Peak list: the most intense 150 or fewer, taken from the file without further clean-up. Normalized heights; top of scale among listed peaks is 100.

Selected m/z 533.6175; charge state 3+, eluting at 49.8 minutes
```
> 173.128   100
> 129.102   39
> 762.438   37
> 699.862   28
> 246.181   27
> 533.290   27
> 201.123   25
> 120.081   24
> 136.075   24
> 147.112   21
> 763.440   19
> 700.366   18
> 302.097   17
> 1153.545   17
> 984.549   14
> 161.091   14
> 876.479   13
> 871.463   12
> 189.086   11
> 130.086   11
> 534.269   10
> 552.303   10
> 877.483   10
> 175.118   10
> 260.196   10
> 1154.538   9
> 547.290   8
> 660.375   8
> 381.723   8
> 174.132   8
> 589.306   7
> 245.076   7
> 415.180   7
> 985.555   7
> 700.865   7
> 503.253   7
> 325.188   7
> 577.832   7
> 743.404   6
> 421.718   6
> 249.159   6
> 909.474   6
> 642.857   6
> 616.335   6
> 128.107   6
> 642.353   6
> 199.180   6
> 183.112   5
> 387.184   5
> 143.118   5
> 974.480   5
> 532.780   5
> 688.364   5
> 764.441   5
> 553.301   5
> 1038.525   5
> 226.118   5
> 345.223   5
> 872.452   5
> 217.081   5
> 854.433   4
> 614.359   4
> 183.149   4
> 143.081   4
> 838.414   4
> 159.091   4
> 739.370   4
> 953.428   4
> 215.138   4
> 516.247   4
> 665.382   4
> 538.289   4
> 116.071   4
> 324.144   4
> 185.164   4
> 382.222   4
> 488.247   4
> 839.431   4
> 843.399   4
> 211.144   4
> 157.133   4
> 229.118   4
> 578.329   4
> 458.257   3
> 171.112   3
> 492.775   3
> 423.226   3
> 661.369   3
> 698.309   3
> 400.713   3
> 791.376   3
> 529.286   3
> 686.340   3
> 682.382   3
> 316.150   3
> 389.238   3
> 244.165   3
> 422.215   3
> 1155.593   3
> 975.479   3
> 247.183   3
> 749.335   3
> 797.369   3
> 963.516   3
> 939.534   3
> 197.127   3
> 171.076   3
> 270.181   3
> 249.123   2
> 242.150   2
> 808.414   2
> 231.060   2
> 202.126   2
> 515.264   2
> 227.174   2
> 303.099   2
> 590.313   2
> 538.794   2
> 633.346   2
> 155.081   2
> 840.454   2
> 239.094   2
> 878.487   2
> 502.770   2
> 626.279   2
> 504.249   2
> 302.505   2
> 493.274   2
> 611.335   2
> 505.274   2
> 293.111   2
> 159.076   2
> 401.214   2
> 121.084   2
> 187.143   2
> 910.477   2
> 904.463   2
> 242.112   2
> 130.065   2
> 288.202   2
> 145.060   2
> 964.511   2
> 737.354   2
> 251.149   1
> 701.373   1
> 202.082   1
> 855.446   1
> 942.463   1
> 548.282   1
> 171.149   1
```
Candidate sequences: {"SIDEGLLQERPDVK": "secure, 99%"}
Monoisotopic mass: 1597.8312 Da
Explained intensity: 41%
Bonds covered: 10 of 13
Measured neutral mass: 1597.831 Da
Residues whose order the peaks leave open: S1-I2, G5-L6, P11-D12
Interpreted peaks:
mz,ion
129.102,y1-H2O
130.086,y1-NH3
147.112,y1
173.128,a2
174.132,a2 M+1
183.112,b2-H2O
201.123,b2
202.126,b2 M+1
246.181,y2
247.183,y2 M+1
302.097,internal DEG
303.099,internal DEG M+1
316.150,b3
415.180,internal IDEG
458.257,y4
492.775,y8++
493.274,y8++ M+1
577.832,y10++
578.329,y10++ M+1
614.359,y5
633.346,y11-H2O++
642.353,y11++
642.857,y11++ M+1
699.862,y12++
700.366,y12++ M+1
700.865,y12++ M+2
701.373,y12++ M+3
743.404,y6
854.433,y7-NH3
871.463,y7
984.549,y8
985.555,y8 M+1
Likely interfering peptide: TSNPLYELK [z=2] - b2 189.086, y2 260.196, y3 389.238, y4 552.303, y5 665.382, y6 762.438, y7 876.479, y8 963.516

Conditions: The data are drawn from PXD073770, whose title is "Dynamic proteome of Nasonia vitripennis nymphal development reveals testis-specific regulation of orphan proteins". The sample analysed here came from Nasonia vitripennis. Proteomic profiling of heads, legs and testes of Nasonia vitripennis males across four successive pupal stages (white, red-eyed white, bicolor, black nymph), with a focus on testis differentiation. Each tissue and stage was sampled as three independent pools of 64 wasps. For digestion, trypsin was used. For these measurements the instrument was Q Exactive HF.